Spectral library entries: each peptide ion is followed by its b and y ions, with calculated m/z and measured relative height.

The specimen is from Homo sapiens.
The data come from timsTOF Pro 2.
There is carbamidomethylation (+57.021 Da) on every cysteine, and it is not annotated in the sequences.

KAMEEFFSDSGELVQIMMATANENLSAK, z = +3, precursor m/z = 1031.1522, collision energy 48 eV
1698.768;61 [b15],
1521.740;38 [y14],
1393.681;48 [y13],
1358.557;57 [b12],
1280.597;27 [y12],
1280.574;71 [b23²⁺],
1229.514;42 [b11],
1149.557;28 [y11],
1085.461;42 [b9],
1072.989;31 [b19²⁺],
1018.516;41 [y10],
971.950;44 [b17²⁺],
970.434;51 [b8],
947.479;100 [y9],
906.430;50 [b16²⁺],
883.402;38 [b7],
849.888;44 [b15²⁺],
846.432;47 [y8],
775.394;29 [y7],
736.333;52 [b6],
736.324;57 [b13²⁺],
697.344;65 [y13²⁺],
679.782;66 [b12²⁺],
661.352;25 [y6],
589.265;7 [b5],
418.266;37 [y4]

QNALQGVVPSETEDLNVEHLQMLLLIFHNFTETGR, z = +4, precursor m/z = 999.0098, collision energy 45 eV
1592.293;36 [y27²⁺],
1581.776;51 [b15],
1353.664;18 [b13],
1273.631;44 [b23²⁺],
1263.170;22 [y21²⁺],
1224.622;67 [b12],
1108.517;19 [y9],
1100.073;65 [y18²⁺],
1087.540;21 [b20²⁺],
1035.551;77 [y17²⁺],
994.532;76 [b10],
967.022;32 [y16²⁺],
961.449;40 [y8],
810.447;65 [b8],
711.378;61 [b7],
667.846;75 [y11²⁺],
611.304;41 [y10²⁺],
555.289;65 [b5],
554.762;69 [y9²⁺],
481.228;79 [y8²⁺],
427.230;65 [b4],
314.146;70 [b3],
243.109;100 [b2]

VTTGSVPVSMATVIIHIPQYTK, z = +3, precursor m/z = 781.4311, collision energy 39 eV
1383.799;35 [y12],
1312.762;13 [y11],
1211.715;13 [y10],
1122.109;66 [y21²⁺],
1112.646;16 [y9],
1071.585;23 [y20²⁺],
1030.524;7 [b11],
1021.061;26 [y19²⁺],
999.562;15 [y8],
992.550;14 [y18²⁺],
966.535;18 [b19²⁺],
949.034;18 [y17²⁺],
899.500;100 [y16²⁺],
886.478;21 [y7],
850.974;35 [y15²⁺],
828.446;23 [b9],
801.440;26 [y14²⁺],
757.924;24 [y13²⁺],
749.419;11 [y6],
741.414;23 [b8],
692.403;6 [y12²⁺],
656.885;22 [y11²⁺],
642.346;19 [b7],
636.335;58 [y5],
545.293;21 [b6],
539.282;15 [y4],
500.285;28 [y8²⁺],
446.225;20 [b5],
411.224;43 [y3],
359.193;14 [b4],
248.160;23 [y2]

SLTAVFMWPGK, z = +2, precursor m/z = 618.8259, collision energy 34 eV
1036.528;96 [y9],
935.481;47 [y8],
864.444;100 [y7],
765.375;89 [y6],
487.266;42 [y4],
301.187;71 [y3]

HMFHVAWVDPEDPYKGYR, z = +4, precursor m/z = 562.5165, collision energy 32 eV
1239.564;16 [y10],
1124.537;25 [y9],
1123.514;30 [b9],
1027.484;28 [y8],
909.419;20 [b7],
898.442;4 [y7],
783.415;39 [y6],
762.859;43 [y12²⁺],
723.340;100 [b6],
686.362;42 [y5],
669.820;42 [y11²⁺],
652.302;55 [b5],
562.772;82 [y9²⁺],
562.261;46 [b9²⁺],
553.234;66 [b4],
523.299;48 [y4],
455.213;56 [b7²⁺],
416.175;62 [b3],
395.204;53 [y3],
392.211;49 [y6²⁺],
326.655;79 [b5²⁺]